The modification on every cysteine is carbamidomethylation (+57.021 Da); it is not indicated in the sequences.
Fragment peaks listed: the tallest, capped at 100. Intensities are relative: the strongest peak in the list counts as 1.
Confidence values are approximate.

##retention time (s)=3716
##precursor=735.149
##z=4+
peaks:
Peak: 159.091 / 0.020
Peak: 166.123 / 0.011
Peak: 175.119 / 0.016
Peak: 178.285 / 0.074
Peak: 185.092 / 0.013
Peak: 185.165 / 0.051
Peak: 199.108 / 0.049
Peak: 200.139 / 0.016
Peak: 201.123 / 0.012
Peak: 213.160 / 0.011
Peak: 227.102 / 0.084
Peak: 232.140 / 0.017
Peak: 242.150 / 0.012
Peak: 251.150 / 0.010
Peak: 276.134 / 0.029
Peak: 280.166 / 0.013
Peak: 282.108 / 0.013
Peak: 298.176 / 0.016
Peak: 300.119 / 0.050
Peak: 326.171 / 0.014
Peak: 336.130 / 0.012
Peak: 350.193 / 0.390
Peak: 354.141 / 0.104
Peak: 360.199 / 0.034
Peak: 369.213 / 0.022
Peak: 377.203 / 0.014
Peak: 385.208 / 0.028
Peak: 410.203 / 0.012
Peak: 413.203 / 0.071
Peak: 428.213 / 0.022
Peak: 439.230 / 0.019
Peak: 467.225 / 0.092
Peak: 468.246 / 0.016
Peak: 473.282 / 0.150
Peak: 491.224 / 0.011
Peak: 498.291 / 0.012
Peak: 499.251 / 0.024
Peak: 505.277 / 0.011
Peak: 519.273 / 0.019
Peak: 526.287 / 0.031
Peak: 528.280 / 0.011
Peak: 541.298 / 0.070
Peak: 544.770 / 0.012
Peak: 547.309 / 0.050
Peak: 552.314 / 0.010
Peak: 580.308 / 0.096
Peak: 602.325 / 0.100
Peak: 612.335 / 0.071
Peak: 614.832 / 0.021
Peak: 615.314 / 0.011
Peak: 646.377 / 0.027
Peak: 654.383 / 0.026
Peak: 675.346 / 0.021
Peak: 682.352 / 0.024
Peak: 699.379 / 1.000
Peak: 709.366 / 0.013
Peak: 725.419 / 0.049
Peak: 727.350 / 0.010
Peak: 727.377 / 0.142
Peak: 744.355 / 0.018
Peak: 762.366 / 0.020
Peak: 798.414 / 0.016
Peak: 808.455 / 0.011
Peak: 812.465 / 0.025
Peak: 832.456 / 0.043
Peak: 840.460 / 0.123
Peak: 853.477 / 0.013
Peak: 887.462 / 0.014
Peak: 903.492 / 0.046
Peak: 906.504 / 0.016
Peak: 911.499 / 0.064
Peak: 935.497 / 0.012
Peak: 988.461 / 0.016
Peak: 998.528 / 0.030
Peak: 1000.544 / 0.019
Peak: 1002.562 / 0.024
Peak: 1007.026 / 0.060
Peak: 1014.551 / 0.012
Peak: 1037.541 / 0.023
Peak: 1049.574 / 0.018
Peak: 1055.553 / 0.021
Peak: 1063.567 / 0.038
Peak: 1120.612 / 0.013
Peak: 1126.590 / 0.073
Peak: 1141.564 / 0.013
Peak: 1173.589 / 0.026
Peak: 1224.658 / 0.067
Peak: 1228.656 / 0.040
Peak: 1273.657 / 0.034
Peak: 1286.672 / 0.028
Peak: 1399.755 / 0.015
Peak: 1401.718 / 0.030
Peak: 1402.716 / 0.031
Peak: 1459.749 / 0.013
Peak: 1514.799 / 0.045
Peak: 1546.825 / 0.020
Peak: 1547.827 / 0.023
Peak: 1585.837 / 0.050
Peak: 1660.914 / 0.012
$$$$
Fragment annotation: y1 +R (175.119), y2 +G (232.140), y3 +Q (360.199), y4 +L (473.282), y5 +E (602.325), y6 +P (699.379), y6^2+ (350.193), y7 +I (812.465), y11 (1224.658), y16^2+ (906.504), y20^2+ (1049.574), b3 +TDH (354.141), b4 +I (467.225), b5 +L (580.308), b6 +F (727.377), b7 +I (840.460), b8 +A (911.499), b9 +S (998.528), b10 +G (1055.553), b10^2+ (528.280), b11 +A (1126.590), b12 +F (1273.657), b13 +Q (1401.718), b14 +I (1514.799), b15 +A (1585.837), b19^2+ (1007.026), b20^2+ +L (1063.567), y6-NH3 (682.352), b3-H2O (336.130), b6-H2O (709.366), b10-H2O (1037.541), b10-H2O^2+ (519.273), a4 (439.230), a5 (552.314), PS internal (185.092), PE-CO internal (199.108), AK internal (200.139), PE internal (227.102), QI internal (242.150), HI internal (251.150), FQ internal (276.134), PSD-H2O internal (282.108), PSD internal (300.119), PSDL internal (413.203), KPSD internal (428.213), PELQ internal (468.246), PSDLI internal (526.287), b13 isotope (1402.716)
Possible sequences:
  TDHILFIASGAFQIAKPSDLIPELQGR | 99%
Modified residues: none
Molecular formula: C134H213N35O39
Monoisotopic mass: 2936.5760 Da
Intensity explained: 74%
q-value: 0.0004
Protein: ATP-dependent protease ATPase subunit HslU (hslU, P0A6H6)
Location: 299-325
Species: Escherichia coli
Residues whose order the peaks leave open: T1-H3, P17-D19

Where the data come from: Sample from Escherichia coli. The study develops and validates false-discovery-rate estimation for protein-protein interactions identified by crosslinking mass spectrometry in E. coli. In this dataset, complexes affinity-purified from E. coli K12 strains with endogenously SPA-tagged RpoB, NusG or YacL were crosslinked with the photoactivatable crosslinker sulfo-SDA. Crosslinked peptides were separated by size exclusion and acquired per fraction in duplicate injections to map the binding site of YacL on RNA polymerase. Conditions of this sample: run type: fraction series; strain: K12; material: affinity pull-down eluate from cell lysate; genotype: SPA-tagged nusG; treatment: anti-FLAG pull-down, bait NusG; extract: sulfo-SDA crosslinked tryptic peptides, peptide size exclusion fraction; fraction: SEC fraction 06. Digested with trypsin. The peptides were measured on Orbitrap Fusion Lumos.